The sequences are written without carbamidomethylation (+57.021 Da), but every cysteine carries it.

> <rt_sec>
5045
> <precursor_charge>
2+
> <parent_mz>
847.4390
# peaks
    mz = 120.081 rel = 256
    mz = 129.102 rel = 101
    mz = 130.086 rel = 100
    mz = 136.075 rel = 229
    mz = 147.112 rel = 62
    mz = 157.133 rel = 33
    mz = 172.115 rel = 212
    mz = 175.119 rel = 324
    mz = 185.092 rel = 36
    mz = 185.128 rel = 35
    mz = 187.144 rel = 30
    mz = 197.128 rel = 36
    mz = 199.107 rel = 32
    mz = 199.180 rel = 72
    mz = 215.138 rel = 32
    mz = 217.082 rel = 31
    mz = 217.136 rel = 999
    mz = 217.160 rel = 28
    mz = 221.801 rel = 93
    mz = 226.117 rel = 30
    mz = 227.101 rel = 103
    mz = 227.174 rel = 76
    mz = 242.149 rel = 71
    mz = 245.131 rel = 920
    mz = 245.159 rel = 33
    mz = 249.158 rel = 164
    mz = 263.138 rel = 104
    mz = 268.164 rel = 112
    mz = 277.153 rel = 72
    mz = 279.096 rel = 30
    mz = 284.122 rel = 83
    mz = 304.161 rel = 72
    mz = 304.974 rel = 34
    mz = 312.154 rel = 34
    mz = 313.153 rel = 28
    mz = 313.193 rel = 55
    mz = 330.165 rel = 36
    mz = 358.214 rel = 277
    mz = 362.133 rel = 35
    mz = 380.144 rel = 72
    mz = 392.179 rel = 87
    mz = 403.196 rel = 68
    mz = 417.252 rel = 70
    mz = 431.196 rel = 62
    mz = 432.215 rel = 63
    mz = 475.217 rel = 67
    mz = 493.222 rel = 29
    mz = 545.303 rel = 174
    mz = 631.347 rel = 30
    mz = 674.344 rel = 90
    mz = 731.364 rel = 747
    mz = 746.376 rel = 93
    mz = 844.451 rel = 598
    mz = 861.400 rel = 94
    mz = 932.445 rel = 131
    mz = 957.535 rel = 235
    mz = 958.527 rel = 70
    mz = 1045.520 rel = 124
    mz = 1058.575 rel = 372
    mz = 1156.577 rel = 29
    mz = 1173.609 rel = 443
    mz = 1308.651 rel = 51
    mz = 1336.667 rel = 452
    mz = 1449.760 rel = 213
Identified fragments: 175.119 y1; 304.161 y2; 432.215 y3; 545.303 y4; 674.344 y5; 731.364 y6; 844.451 y7; 957.535 y8; 1058.575 y9; 1173.609 y10; 1336.667 y11; 1449.760 y12; 245.131 b2; 358.214 b3; 1156.577 y10-NH3; 217.136 a2; 187.144 internal TL-CO; 197.128 internal TL-H2O; 199.180 internal LL-CO; 215.138 internal TL; 217.082 internal DT; 227.174 internal LL; 242.149 internal LQ; 249.158 internal LY-CO; 277.153 internal LY; 279.096 internal YD; 312.154 internal DTL-H2O; 330.165 internal DTL; 362.133 internal YDT-H2O; 380.144 internal YDT; 392.179 internal LYD; 136.075 Y immonium
Likeliest peptide: MLLYDTLLGELQER
Match confidence: 99%
Elemental formula: C75H124N18O24S; Monoisotopic mass: 1692.8757 Da; Explained intensity: 74%; Backbone bonds with an ion: 12 of 13; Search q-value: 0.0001; Neutral mass: 1692.863 Da

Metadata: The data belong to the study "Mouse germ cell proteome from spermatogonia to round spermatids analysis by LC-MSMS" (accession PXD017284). The material is from Mus musculus. The sample: material: male germ cells; fraction: fraction 3. Digestion of the proteins employed trypsin. Instrument = Q Exactive HF; fragmentation = HCD.